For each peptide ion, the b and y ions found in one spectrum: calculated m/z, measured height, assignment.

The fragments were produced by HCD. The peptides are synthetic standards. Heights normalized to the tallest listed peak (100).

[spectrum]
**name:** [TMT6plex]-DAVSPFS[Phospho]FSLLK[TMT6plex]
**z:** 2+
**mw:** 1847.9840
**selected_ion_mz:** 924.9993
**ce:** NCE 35
[345.197,54%] <b1>
[376.276,100%] <y1>
[416.234,82%] <b2>
[489.360,41%] <y2>
[515.303,100%] <b3>
[602.335,88%] <b4>
[602.444,21%] <y3>
[689.476,23%] <y4>
[836.544,22%] <y5>
[846.456,19%] <b6>
[1504.801,11%] <y11>

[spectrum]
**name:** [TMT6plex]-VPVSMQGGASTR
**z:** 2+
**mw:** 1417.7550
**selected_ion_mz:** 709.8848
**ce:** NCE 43
[175.119,53%] <y1>
[276.167,11%] <y2>
[329.239,100%] <b1>
[363.199,6%] <y3>
[426.291,5%] <b2>
[434.236,4%] <y4>
[491.257,5%] <y5>
[525.360,9%] <b3>
[548.279,10%] <y6>
[612.392,12%] <b4>
[676.337,5%] <y7>
[743.432,3%] <b5>
[807.378,5%] <y8>
[871.491,1%] <b6>
[894.410,10%] <y9>
[985.534,1%] <b8>
[993.478,3%] <y10>
[1090.531,34%] <y11>

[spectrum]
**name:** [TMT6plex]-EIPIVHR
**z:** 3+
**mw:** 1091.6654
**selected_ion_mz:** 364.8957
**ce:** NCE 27
[156.593,2%] <y2^2+>
[175.119,17%] <y1>
[206.127,4%] <y3^2+>
[311.195,10%] <y5^2+>
[312.178,24%] <y2>
[359.213,30%] <b1>
[367.737,14%] <y6^2+>
[411.246,67%] <y3>
[472.297,100%] <b2>
[524.330,18%] <y4>
[569.350,2%] <b3>
[621.383,8%] <y5>
[682.434,10%] <b4>
[734.467,5%] <y6>

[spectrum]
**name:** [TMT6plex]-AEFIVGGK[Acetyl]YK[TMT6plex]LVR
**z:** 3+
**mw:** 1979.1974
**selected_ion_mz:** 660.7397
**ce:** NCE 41
[175.119,75%] <y1>
[274.187,13%] <y2>
[301.207,34%] <b1>
[372.768,4%] <y4^2+>
[387.271,11%] <y3>
[430.250,85%] <b2>
[454.300,5%] <y5^2+>
[567.863,5%] <y7^2+>
[577.318,100%] <b3>
[596.374,12%] <y8^2+>
[645.908,15%] <y9^2+>
[690.402,68%] <b4>
[702.450,9%] <y10^2+>
[744.529,3%] <y4>
[775.985,6%] <y11^2+>
[789.471,26%] <b5>
[797.474,14%] <b10^2+>
[840.506,11%] <y12^2+>
[846.492,10%] <b6>
[854.016,7%] <b11^2+>
[903.514,14%] <b7>
[907.593,7%] <y5>
[1073.619,8%] <b8>
[1134.720,16%] <y7>
[1191.741,35%] <y8>
[1290.810,25%] <y9>
[1403.894,5%] <y10>

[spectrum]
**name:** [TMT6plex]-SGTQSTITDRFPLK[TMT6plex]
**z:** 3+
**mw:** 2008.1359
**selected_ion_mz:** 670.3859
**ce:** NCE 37
[293.710,16%] <y3^2+>
[317.202,15%] <b1>
[367.244,3%] <y4^2+>
[374.224,7%] <b2>
[376.276,58%] <y1>
[445.295,98%] <y5^2+>
[475.271,14%] <b3>
[489.360,18%] <y2>
[502.808,6%] <y6^2+>
[553.332,4%] <y7^2+>
[586.413,100%] <y3>
[603.330,22%] <b4>
[609.874,5%] <y8^2+>
[638.838,47%] <b10^2+>
[660.398,13%] <y9^2+>
[690.362,21%] <b5>
[703.914,10%] <y10^2+>
[712.373,9%] <b11^2+>
[733.481,49%] <y4>
[760.899,3%] <b12^2+>
[767.943,11%] <y11^2+>
[791.410,36%] <b6>
[817.441,9%] <b13^2+>
[818.467,7%] <y12^2+>
[846.978,18%] <y13^2+>
[904.494,36%] <b7>
[1005.541,8%] <b8>
[1105.657,5%] <y7>
[1120.568,37%] <b9>
[1218.741,2%] <y8>
[1319.788,3%] <y9>

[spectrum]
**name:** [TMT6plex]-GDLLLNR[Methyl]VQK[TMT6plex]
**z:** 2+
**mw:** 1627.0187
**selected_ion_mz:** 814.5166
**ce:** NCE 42
[287.192,10%] <b1>
[376.276,29%] <y1>
[402.219,100%] <b2>
[444.285,3%] <y5^2+>
[504.334,31%] <y2>
[513.319,4%] <b7^2+>
[515.303,48%] <b3>
[557.369,2%] <y7^2+>
[562.853,2%] <b8^2+>
[603.403,24%] <y3>
[613.911,28%] <y8^2+>
[626.882,3%] <b9^2+>
[628.387,55%] <b4>
[741.471,25%] <b5>
[773.519,3%] <y4>
[855.514,20%] <b6>
[887.562,4%] <y5>
[1000.646,7%] <y6>
[1025.630,2%] <b7>
[1226.815,17%] <y8>
[1252.757,2%] <b9>
[1341.842,2%] <y9>

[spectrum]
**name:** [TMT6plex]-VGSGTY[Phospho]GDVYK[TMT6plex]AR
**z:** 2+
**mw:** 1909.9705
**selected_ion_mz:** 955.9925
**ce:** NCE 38
[175.119,51%] <y1>
[246.156,22%] <y2>
[329.239,96%] <b1>
[386.260,42%] <b2>
[473.292,34%] <b3>
[530.314,13%] <b4>
[631.361,12%] <b5>
[719.850,4%] <y10^2+>
[763.366,4%] <y11^2+>
[766.477,20%] <y4>
[791.877,11%] <y12^2+>
[833.418,10%] <b11^2+>
[865.546,100%] <y5>
[868.937,19%] <b12^2+>
[874.391,3%] <b6>
[931.412,3%] <b7>
[980.573,6%] <y6>
[1037.594,10%] <y7>
[1046.439,36%] <b8>
[1145.508,4%] <b9>
[1280.624,5%] <y8>
[1438.693,5%] <y10>
[1525.725,4%] <y11>
[1582.746,7%] <y12>

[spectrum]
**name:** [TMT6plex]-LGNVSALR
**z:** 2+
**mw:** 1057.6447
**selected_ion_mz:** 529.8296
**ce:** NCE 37
[175.119,100%] <y1>
[288.203,7%] <y2>
[343.254,17%] <b1>
[400.276,6%] <b2>
[446.272,4%] <y4>
[514.319,36%] <b3>
[613.387,23%] <b4>
[700.419,32%] <b5>
[716.405,39%] <y7>
[771.456,50%] <b6>
[884.540,23%] <b7>

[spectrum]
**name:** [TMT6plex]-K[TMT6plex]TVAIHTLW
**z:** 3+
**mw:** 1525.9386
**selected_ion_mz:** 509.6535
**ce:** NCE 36
[205.097,8%] <y1>
[318.181,4%] <y2>
[344.742,1%] <b2^2+>
[394.276,10%] <b3^2+>
[429.794,62%] <b4^2+>
[486.336,100%] <b5^2+>
[554.866,14%] <b6^2+>
[587.428,1%] <b1>
[605.390,2%] <b7^2+>
[787.544,3%] <b3>
[858.581,12%] <b4>
[971.665,10%] <b5>

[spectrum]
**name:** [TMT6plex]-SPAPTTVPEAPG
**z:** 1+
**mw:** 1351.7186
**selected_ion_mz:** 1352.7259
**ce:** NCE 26
[317.202,2%] <b1>
[470.225,4%] <y5>
[485.292,7%] <b3>
[683.393,4%] <b5>
[784.440,17%] <b6>
[868.441,5%] <y9>
[883.509,100%] <b7>
[980.561,1%] <b8>
[1036.531,10%] <y11>
[1109.604,13%] <b9>
[1180.641,42%] <b10>

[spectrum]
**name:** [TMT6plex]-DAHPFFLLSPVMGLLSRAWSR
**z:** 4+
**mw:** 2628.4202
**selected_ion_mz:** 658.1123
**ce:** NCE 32
[175.119,9%] <y1>
[262.151,1%] <y2>
[277.150,20%] <b3^2+>
[325.677,13%] <b4^2+>
[345.197,9%] <b1>
[399.211,47%] <b5^2+>
[416.234,24%] <b2>
[448.230,1%] <y3>
[458.255,2%] <y12^3+>
[472.745,58%] <b6^2+>
[519.267,2%] <y4>
[523.299,5%] <y9^2+>
[529.287,26%] <b7^2+>
[553.293,100%] <b3>
[585.829,3%] <b8^2+>
[588.819,8%] <y10^2+>
[629.345,3%] <b9^2+>
[638.353,5%] <y11^2+>
[650.346,1%] <b4>
[677.871,2%] <b10^2+>
[686.880,57%] <y12^2+>
[727.406,2%] <b11^2+>
[730.396,72%] <y13^2+>
[762.401,1%] <y6>
[786.938,68%] <y14^2+>
[797.414,3%] <b5>
[843.480,48%] <y15^2+>
[875.485,1%] <y7>
[917.014,57%] <y16^2+>
[944.483,3%] <b6>
[990.548,17%] <y17^2+>
[1039.074,8%] <y18^2+>
[1045.590,1%] <y9>
[1057.567,2%] <b7>
[1170.651,1%] <b8>
[1176.631,1%] <y10>
[1372.752,1%] <y12>